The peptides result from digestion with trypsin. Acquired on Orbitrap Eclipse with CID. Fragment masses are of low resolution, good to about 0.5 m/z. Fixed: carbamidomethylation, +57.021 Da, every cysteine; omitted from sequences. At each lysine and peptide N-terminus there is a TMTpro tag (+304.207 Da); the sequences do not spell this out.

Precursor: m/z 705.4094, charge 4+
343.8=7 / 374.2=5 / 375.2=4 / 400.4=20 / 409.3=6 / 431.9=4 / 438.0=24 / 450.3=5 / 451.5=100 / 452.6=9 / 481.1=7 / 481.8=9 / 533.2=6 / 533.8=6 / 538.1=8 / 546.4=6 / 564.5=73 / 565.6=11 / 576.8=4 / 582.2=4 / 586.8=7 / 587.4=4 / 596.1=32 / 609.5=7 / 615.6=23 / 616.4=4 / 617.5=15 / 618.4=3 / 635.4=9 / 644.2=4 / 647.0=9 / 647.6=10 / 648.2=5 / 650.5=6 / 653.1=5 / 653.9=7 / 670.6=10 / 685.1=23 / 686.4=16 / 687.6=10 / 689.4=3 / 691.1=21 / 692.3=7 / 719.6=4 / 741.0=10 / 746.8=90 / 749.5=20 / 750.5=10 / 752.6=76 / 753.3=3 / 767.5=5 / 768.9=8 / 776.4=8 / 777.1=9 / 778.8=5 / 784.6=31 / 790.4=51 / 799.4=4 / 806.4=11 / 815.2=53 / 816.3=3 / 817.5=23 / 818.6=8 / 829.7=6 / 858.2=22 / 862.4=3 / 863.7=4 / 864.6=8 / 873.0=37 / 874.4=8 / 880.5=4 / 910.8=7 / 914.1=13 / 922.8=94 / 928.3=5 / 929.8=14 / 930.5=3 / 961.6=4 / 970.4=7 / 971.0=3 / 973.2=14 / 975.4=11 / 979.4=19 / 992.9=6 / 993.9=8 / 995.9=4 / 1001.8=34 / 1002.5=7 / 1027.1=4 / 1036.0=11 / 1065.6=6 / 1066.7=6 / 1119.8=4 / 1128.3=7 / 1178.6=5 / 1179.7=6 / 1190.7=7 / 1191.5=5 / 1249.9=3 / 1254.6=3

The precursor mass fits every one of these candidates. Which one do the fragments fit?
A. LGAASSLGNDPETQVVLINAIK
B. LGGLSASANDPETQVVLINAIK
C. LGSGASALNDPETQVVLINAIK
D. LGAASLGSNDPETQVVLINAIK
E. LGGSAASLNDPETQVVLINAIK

LGAASLGSNDPETQVVLINAIK (D). Matched b and y ion counts: 17 for A, 15 for B, 16 for C, 21 for D and 15 for E.

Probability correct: 0.99
Labelled peaks:
b7(2+) 438.0
y1 451.5
y1 isotope 452.6
y7(2+) 538.1
y2 564.5
y2 isotope 565.6
b10(2+) 596.1
b4 617.5
b4 isotope 618.4
y3 or b11-18(2+) 635.4
b5-18 686.4
y4 749.5
y4 isotope 750.5
y12(2+) 815.2
b6 817.5
b6 isotope 818.6
b15(2+) or y13(2+) 873.0
b16(2+) 922.8
y14(2+) 929.8
b8 961.6
y15(2+) 973.2
b17(2+) 979.4
y16(2+) 1001.8
b18(2+) 1036.0
b10 1190.7
b10 isotope 1191.5